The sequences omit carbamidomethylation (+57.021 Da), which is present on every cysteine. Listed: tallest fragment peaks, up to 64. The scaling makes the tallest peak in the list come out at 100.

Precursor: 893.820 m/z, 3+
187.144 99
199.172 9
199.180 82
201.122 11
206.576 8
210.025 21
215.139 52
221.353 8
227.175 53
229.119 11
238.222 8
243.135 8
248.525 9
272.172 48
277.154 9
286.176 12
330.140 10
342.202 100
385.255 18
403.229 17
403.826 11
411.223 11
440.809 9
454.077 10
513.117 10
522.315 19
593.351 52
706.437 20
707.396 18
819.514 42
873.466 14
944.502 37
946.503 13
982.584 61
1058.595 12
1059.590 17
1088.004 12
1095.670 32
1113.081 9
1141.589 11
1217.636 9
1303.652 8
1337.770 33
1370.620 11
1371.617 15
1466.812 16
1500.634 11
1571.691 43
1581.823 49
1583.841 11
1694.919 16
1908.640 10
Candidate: LLDLSSNQLIDENQLYLIAHLPR via the M+1 peak (tentative, 50%); else LLDLSSN[+0.9840]QLIDENQLYLIAHLPR (speculative, 25%); else LLDLSSNQ[+0.9840]LIDENQLYLIAHLPR (speculative, 15%)
Assignments, taking the likeliest candidate:
a2: 199.180
LS internal: 201.122
b2: 227.175
LD internal: 229.119
y2: 272.172
LY internal: 277.154
SNQ internal: 330.140
b3: 342.202
y3: 385.255
y4: 522.315
y5: 593.351
y6: 706.437
y7: 819.514
y8: 982.584
y9: 1095.670
y21-18^2: 1217.636
y11: 1337.770
y12: 1466.812
y14: 1694.919

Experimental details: Sample species: Homo sapiens. The sample: strain: primary adipose-derived stem cells; medium: StemPro E8 serum- and albumin-free medium; time: 24 h preconditioning; method: nanoUPLC C18 reversed phase, Q Exactive Plus, positive mode, label-free. The digest was prepared with trypsin. The peptide ions were fragmented by HCD.